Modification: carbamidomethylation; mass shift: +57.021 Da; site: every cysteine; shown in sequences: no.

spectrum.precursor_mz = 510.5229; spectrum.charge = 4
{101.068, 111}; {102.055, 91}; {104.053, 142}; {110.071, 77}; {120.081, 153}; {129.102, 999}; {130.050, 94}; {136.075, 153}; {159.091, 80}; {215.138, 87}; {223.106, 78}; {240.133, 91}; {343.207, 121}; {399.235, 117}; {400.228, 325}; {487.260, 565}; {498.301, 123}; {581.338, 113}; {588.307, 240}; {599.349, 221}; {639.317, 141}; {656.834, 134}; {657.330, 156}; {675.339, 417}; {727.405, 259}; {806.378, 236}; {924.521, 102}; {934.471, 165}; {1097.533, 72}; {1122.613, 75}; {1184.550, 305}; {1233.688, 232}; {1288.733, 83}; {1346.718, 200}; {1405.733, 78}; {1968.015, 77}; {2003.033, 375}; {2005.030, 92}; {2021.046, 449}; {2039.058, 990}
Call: [Acetyl]-SIRVTQKSYKMSTSGPRA (confidence 0.99)
Modifications: acetylation on the N-terminus
Formula: C86H147N27O28S
Calculated monoisotopic mass: 2038.0630 Da
Share of listed intensity explained: 62%
Bond coverage: 13 of 17
Taxon: Mus musculus
Neutral mass: 2038.062 Da
Residues whose order the peaks leave open: I2-R3, K7-S8, P16-A18
Ions assigned:
mz,ion
343.207,y3
400.228,y4
487.260,y5
588.307,y6
675.339,y7
806.378,y8
934.471,y9
1097.533,y10
656.834,y12++
130.050,b1
399.235,b3
498.301,b4
599.349,b5
727.405,b6
1233.688,b10
657.330,y7-H2O
581.338,b5-H2O
924.521,b8-H2O
1346.718,b11-H2O
102.055,a1
215.138,a2
2039.058,precursor
104.053,immonium M
136.075,immonium Y

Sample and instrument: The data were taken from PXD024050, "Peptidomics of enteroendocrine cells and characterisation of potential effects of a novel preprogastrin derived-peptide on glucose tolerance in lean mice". Source species: Mus musculus. FACS-sorted cells or tissue homogenised in 6 M guanidine HCl, 80% acetonitrile precipitation, HLB µElution SPE, reduction and alkylation; nano-flow LC-MS/MS on Q Exactive Plus, data-dependent acquisition, PEAKS identification. Protease digestion: not performed.